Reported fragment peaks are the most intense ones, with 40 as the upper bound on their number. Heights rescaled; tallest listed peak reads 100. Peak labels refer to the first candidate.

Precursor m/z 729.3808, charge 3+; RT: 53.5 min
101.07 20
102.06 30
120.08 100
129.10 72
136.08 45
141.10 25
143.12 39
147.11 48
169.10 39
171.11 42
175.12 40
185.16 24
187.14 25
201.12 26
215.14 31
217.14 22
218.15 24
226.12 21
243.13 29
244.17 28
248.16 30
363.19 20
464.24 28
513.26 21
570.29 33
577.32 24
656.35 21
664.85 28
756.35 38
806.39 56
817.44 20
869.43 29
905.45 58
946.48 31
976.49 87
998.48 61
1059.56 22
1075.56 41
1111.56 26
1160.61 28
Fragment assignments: 147.11 y1 +K | 248.16 y2 +T | 363.19 y3 +D | 464.24 y4 +T | 577.32 y5 +L | 806.39 y7 +ND | 905.45 y8 +V | 976.49 y9 +A | 1075.56 y10 +V | 513.26 b5 | 570.29 b6 +G | 756.35 b8 +AD | 869.43 b9 +I | 998.48 b10 +E | 1111.56 b11 +I | 129.10 y1-H2O | 143.12 int VA-CO | 171.11 int VA | 187.14 int LT-CO | 215.14 int LT | 243.13 int LE | 101.07 imm(Q) | 102.06 imm(E)
Leading candidate: AALEQGADIEIVAVNDLTDTK
Estimated confidence: 0.99
Mods: none; Calculated monoisotopic mass: 2185.1114 Da; Precursor error: +4.2 ppm; Intensity explained: 62%; Bonds covered: 14 of 20; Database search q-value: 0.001; Observed mass: 2185.121 Da

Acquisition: Dental calculus (5–10 mg) demineralized in 0.5 M EDTA, lysed in SDS/DTT buffer, FASP with urea washes, iodoacetamide alkylation, overnight trypsin digestion, C18 StageTip cleanup; label-free LC-MS/MS on a Q Exactive HF-X. Sample conditions: organism: Homo sapiens; material: dental calculus; extract: EDTA demineralization, FASP tryptic digest. Proteins were cut into peptides with trypsin.